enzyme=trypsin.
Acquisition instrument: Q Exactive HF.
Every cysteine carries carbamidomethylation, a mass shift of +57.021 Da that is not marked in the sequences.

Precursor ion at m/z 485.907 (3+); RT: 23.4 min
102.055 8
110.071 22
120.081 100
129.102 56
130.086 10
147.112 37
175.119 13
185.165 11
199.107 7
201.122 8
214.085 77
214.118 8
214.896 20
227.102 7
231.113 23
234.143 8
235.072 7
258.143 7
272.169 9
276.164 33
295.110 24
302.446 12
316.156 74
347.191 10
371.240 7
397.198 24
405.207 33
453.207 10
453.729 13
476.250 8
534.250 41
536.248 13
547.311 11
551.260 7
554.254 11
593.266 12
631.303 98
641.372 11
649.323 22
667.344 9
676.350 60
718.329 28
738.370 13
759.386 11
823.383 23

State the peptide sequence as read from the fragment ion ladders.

Precursor neutral mass is 1454.699 Da (m/z 485.907, charge state 3+).

The y-ion series, read from the C-terminus, with a start of 19.018 (water plus a proton):
y1 175.119: +156.101 = R
y2 276.164: +101.045 = T
y3 405.207: +129.043 = E
y4 534.250: +129.043 = E
y5 631.303: +97.053 = P
y6 718.329: +87.026 = S
Spacing between the final y ion and MH+: 737.38 = residues not identified by this step

Reading from the N-terminal end, the b series starts at a proton (1.007):
b ion 453.207: +452.200 = residues not identified by this step
b ion 554.254: +101.047 = T
b ion 667.344: +113.090 = L/I
b ion 738.370: +71.026 = A

Reading, N- to C-terminus: [452.200]TLASPEETR (unresolved stretches are given as masses). L is written for L/I.

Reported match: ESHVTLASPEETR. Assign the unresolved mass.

Gap 452.200 -> ESHV (452.202)
Its calculated mass is 1454.700 Da, and the precursor gives 1454.699.

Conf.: 99%
Peak identities: 102.055 -> a1; 110.071 -> Imm-H; 175.119 -> y1; 199.107 -> internal PE-CO; 201.122 -> internal VT; 227.102 -> internal PE; 276.164 -> y2; 316.156 -> y5(2+); 405.207 -> y3; 453.207 -> b4; 534.250 -> y4; 536.248 -> b5-H2O; 554.254 -> b5; 631.303 -> y5; 649.323 -> b6-H2O; 667.344 -> b6; 718.329 -> y6; 738.370 -> b7